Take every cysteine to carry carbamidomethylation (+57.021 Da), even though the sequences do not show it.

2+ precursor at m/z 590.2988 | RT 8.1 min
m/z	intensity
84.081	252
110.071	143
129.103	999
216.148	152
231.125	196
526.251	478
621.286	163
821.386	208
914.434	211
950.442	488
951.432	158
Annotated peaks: imm(K-NH3) 84.081 | imm(H) 110.071 | y1-H2O 129.103 | b4 526.251 | y7 914.434
First choice: KHEMHLQEK, good, 90%
PTMs: none
Formula: C50H82N16O15S
Matched intensity: 60%
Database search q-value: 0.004
Neutral mass: 1178.583 Da

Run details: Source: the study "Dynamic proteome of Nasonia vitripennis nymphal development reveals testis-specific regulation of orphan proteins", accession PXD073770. The origin of the sample is Nasonia vitripennis. Protease for the digest: trypsin. Instrument: Q Exactive HF.